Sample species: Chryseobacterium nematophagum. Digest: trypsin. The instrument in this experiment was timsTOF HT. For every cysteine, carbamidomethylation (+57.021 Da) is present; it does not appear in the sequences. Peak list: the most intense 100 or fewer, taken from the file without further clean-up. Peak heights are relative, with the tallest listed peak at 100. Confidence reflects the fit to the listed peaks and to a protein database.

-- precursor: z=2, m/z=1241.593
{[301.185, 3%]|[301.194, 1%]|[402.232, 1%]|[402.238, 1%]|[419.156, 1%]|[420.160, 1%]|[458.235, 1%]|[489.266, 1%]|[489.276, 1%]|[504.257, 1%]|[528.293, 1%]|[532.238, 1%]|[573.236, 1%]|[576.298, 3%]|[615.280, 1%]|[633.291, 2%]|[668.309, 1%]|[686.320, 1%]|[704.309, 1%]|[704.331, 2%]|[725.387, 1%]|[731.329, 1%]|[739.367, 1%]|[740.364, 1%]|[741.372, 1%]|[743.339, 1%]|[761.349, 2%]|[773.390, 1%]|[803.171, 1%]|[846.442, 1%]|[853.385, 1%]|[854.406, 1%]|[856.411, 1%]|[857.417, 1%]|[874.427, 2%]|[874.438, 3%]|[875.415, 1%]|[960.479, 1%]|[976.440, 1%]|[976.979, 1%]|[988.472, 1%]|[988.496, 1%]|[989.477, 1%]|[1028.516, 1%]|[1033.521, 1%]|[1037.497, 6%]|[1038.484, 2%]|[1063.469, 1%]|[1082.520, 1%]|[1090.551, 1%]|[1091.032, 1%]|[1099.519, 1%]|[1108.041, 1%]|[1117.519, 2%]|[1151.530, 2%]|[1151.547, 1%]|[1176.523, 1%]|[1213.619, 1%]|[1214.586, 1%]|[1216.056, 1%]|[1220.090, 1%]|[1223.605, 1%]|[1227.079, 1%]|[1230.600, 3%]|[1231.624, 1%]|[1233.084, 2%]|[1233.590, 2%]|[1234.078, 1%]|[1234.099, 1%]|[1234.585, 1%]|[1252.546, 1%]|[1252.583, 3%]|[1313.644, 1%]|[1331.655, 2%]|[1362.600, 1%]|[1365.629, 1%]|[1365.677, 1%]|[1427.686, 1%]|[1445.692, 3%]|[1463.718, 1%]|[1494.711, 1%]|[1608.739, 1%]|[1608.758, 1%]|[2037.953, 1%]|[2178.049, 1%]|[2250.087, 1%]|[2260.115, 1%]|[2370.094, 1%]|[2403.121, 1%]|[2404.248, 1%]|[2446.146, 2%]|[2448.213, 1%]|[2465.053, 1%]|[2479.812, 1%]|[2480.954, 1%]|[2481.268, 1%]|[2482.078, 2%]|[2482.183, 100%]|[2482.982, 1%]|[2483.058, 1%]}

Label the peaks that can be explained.
301.185 (y3); 402.238 (y4); 489.266 (y5); 576.298 (y6); 739.367 (y7); 1037.497 (y10); 1151.530 (y11); 1252.583 (y12); 1365.677 (y13); 1494.711 (y14); 1608.758 (y15); 2250.087 (y22); 419.156 (b4); 532.238 (b5); 633.291 (b6); 704.331 (b7); 761.349 (b8); 874.438 (b9); 988.472 (b10); 1117.519 (b11); 1230.600 (b12); 1331.655 (b13); 1445.692 (b14); 615.280 (b6-18); 686.320 (b7-18); 743.339 (b8-18); 856.411 (b9-18); 1099.519 (b11-18); 1313.644 (b13-18); 1427.686 (b14-18); 846.442 (a9); 960.479 (a10); 1233.084 (p-17^2); 2482.183 (p); 740.364 (y7+i); 741.372 (y7+2i); 857.417 (b9-18+i); 989.477 (b10+i); 1233.590 (p-17^2+i); 1234.099 (p-17^2+2i)

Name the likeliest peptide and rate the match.
TMADLTAGINEITNPSNYSSTPGK
Estimated confidence: confident

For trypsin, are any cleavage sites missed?
No missed cleavages.

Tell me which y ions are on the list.
y3, y4, y5, y6, y7, y10, y11, y12, y13, y14, y15 and y22.

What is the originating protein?
L-type lectin-like domain-containing protein (D1632_03300, A0A3M7LE36), residues 384 to 407.